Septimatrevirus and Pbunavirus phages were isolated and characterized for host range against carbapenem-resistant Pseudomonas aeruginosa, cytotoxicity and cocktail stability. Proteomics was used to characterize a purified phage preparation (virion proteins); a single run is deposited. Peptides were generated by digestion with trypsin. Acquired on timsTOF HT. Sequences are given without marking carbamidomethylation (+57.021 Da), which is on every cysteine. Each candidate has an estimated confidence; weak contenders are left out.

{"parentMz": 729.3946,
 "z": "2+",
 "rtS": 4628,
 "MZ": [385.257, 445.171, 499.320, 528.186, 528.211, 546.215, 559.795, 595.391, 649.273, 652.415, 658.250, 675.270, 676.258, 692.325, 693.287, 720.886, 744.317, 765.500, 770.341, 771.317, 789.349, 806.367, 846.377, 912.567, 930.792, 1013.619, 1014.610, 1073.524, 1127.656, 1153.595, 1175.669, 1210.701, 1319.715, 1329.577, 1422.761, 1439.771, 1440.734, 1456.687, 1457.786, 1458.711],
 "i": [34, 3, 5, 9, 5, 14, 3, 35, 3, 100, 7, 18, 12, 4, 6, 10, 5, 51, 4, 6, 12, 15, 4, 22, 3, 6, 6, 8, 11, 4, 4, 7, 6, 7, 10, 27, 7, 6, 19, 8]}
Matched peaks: 385.257 y3; 445.171 b4; 528.211 b5-18; 546.215 b5; 595.391 y5; 652.415 y6; 675.270 b6-18; 676.258 b6-17; 693.287 b6; 720.886 precursor-17(2+); 765.500 y7; 789.349 b7-17; 806.367 b7; 846.377 b8-17; 912.567 y8; 1013.619 y9; 1073.524 b10; 1127.656 y10; 1210.701 y11-18; 1457.786 precursor
What it could be:
1) NDTNTFLGPIPLR, probability 99%
Modifications: none | Precursor mass error: +4.9 ppm | Backbone bonds with an ion: 7 of 12 | Order taken from the database: N1-T3, P9-I10, P11-R13